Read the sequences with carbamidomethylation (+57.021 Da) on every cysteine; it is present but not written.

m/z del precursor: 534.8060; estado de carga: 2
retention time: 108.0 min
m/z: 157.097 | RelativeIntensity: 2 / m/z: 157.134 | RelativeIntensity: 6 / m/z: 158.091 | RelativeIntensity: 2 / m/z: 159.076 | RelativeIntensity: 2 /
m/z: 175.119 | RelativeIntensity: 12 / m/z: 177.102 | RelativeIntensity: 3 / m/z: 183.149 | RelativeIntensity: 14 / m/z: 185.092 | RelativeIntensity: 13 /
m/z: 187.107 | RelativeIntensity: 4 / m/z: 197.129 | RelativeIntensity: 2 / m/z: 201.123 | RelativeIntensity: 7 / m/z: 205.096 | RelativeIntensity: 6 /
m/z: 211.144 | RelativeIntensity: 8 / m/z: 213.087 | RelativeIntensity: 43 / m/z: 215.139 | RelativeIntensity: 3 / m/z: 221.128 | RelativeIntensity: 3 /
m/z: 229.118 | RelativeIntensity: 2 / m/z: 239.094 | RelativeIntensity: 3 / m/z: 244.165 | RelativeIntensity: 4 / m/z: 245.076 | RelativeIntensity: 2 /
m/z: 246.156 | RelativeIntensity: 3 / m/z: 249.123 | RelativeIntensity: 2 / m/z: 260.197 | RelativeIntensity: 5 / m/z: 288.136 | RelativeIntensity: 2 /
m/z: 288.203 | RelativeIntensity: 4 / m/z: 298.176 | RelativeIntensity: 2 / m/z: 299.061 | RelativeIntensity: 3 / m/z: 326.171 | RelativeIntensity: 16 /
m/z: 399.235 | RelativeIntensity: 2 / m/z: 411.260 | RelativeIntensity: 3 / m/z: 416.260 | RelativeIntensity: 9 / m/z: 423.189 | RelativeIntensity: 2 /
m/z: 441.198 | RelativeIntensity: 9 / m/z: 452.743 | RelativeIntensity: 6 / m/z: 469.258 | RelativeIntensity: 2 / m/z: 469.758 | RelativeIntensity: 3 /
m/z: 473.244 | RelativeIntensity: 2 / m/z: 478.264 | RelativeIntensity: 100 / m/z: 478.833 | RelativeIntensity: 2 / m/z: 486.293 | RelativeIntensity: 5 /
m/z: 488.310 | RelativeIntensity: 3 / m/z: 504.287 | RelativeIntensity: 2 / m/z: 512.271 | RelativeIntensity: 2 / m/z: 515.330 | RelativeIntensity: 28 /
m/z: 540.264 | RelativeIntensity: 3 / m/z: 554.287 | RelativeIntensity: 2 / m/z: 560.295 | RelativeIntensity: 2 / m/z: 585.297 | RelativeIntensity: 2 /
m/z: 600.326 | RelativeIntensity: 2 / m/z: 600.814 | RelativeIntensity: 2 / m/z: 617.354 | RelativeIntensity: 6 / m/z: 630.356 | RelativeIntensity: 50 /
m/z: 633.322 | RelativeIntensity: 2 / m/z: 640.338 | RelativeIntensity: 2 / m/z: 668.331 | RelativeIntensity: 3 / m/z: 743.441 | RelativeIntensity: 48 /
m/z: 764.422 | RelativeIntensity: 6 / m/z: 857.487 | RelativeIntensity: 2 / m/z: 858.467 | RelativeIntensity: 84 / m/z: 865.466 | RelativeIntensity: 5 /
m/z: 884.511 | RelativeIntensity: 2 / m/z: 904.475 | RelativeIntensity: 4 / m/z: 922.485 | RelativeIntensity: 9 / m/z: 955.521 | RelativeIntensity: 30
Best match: LPDIDVQLR 99%
Monoisotopic mass: 1067.5975 Da | Precursor mass error: -0.1 ppm | Share of listed intensity explained: 79% | Cleavages seen: 8 of 8 | Protein: Carboxyl-terminal protease (prc, O66985) | Measured neutral mass: 1067.597 Da | Cleavage: one end was not made by the enzyme
Fragment ions:
m/z: 157.097 | RelativeIntensity: 2 | label: ? / m/z: 157.134 | RelativeIntensity: 6 | label: ? / m/z: 158.091 | RelativeIntensity: 2 | label: y1-NH3 / m/z: 159.076 | RelativeIntensity: 2 | label: ? /
m/z: 175.119 | RelativeIntensity: 12 | label: y1 / m/z: 177.102 | RelativeIntensity: 3 | label: ? / m/z: 183.149 | RelativeIntensity: 14 | label: a2 / m/z: 185.092 | RelativeIntensity: 13 | label: internal-PD-CO /
m/z: 187.107 | RelativeIntensity: 4 | label: ? / m/z: 197.129 | RelativeIntensity: 2 | label: ? / m/z: 201.123 | RelativeIntensity: 7 | label: internal-DI-CO / m/z: 205.096 | RelativeIntensity: 6 | label: ? /
m/z: 211.144 | RelativeIntensity: 8 | label: b2 / m/z: 213.087 | RelativeIntensity: 43 | label: internal-PD / m/z: 215.139 | RelativeIntensity: 3 | label: ? / m/z: 221.128 | RelativeIntensity: 3 | label: ? /
m/z: 229.118 | RelativeIntensity: 2 | label: internal-DI / m/z: 239.094 | RelativeIntensity: 3 | label: ? / m/z: 244.165 | RelativeIntensity: 4 | label: ? / m/z: 245.076 | RelativeIntensity: 2 | label: ? /
m/z: 246.156 | RelativeIntensity: 3 | label: ? / m/z: 249.123 | RelativeIntensity: 2 | label: ? / m/z: 260.197 | RelativeIntensity: 5 | label: ? / m/z: 288.136 | RelativeIntensity: 2 | label: ? /
m/z: 288.203 | RelativeIntensity: 4 | label: y2 / m/z: 298.176 | RelativeIntensity: 2 | label: a3 / m/z: 299.061 | RelativeIntensity: 3 | label: ? / m/z: 326.171 | RelativeIntensity: 16 | label: b3 /
m/z: 399.235 | RelativeIntensity: 2 | label: y3-NH3 / m/z: 411.260 | RelativeIntensity: 3 | label: ? / m/z: 416.260 | RelativeIntensity: 9 | label: y3 / m/z: 423.189 | RelativeIntensity: 2 | label: ? /
m/z: 441.198 | RelativeIntensity: 9 | label: internal-PDID / m/z: 452.743 | RelativeIntensity: 6 | label: ? / m/z: 469.258 | RelativeIntensity: 2 | label: y8-H2O++ / m/z: 469.758 | RelativeIntensity: 3 | label: y8-H2O++ 13C /
m/z: 473.244 | RelativeIntensity: 2 | label: ? / m/z: 478.264 | RelativeIntensity: 100 | label: y8++ / m/z: 478.833 | RelativeIntensity: 2 | label: ? / m/z: 486.293 | RelativeIntensity: 5 | label: ? /
m/z: 488.310 | RelativeIntensity: 3 | label: ? / m/z: 504.287 | RelativeIntensity: 2 | label: ? / m/z: 512.271 | RelativeIntensity: 2 | label: ? / m/z: 515.330 | RelativeIntensity: 28 | label: y4 /
m/z: 540.264 | RelativeIntensity: 3 | label: internal-PDIDV / m/z: 554.287 | RelativeIntensity: 2 | label: b5 / m/z: 560.295 | RelativeIntensity: 2 | label: ? / m/z: 585.297 | RelativeIntensity: 2 | label: ? /
m/z: 600.326 | RelativeIntensity: 2 | label: ? / m/z: 600.814 | RelativeIntensity: 2 | label: ? / m/z: 617.354 | RelativeIntensity: 6 | label: ? / m/z: 630.356 | RelativeIntensity: 50 | label: y5 /
m/z: 633.322 | RelativeIntensity: 2 | label: ? / m/z: 640.338 | RelativeIntensity: 2 | label: ? / m/z: 668.331 | RelativeIntensity: 3 | label: ? / m/z: 743.441 | RelativeIntensity: 48 | label: y6 /
m/z: 764.422 | RelativeIntensity: 6 | label: ? / m/z: 857.487 | RelativeIntensity: 2 | label: ? / m/z: 858.467 | RelativeIntensity: 84 | label: y7 / m/z: 865.466 | RelativeIntensity: 5 | label: ? /
m/z: 884.511 | RelativeIntensity: 2 | label: ? / m/z: 904.475 | RelativeIntensity: 4 | label: ? / m/z: 922.485 | RelativeIntensity: 9 | label: ? / m/z: 955.521 | RelativeIntensity: 30 | label: y8

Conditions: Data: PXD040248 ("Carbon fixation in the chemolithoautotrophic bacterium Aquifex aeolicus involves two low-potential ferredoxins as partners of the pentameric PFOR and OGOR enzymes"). In terms of species, the sample is from Aquifex aeolicus. The digestion used trypsin. Precursors were fragmented using HCD; instrument: Q Exactive.